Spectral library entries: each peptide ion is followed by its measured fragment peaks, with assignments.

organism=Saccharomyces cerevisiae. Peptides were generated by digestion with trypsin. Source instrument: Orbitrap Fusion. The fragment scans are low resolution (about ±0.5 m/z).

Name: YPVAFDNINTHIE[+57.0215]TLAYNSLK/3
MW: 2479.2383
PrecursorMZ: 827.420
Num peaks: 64
261.15 5 b2
268.14 5
342.23 3 b3-H2O
360.21 11 b3
403.34 7 a4
415.31 3
431.27 12 b4
432.25 3 b4 13C
462.24 4
488.32 5
496.43 3
525.05 3
530.40 3
550.35 4 a5
568.39 3 b10++
578.27 4 b5
589.46 6
615.09 5
623.38 5
624.58 13 y5
625.55 6 y5 13C
627.91 6 b11-H2O++
637.14 13 b11++
673.56 6 y11++
693.48 18 b6 or b12++
694.40 5
695.45 19 y6
696.48 7 y6 13C
773.42 66 y20+++
781.03 18 y13++
792.59 45
793.45 12
801.69 12
808.43 12 y7
810.47 15
813.07 40
890.90 6
894.77 31 y15++
895.63 16
902.42 11 b8-H2O
909.58 21 y8
910.55 11 y8 13C
936.42 10
952.37 41 y16++
953.22 9
1016.86 9
1025.85 76 y17++
1026.71 31
1027.56 6
1052.46 11
1053.25 12
1061.40 100 y18++
1062.29 51
1095.64 25 y9
1096.65 13 y9 13C
1102.83 9
1110.91 58 y19++ or b19++
1111.82 29
1159.01 5
1159.80 5
1208.74 12 y10
1209.79 7 y10 13C
1272.66 4 b11
1345.82 3 y11
Probability correct: 90%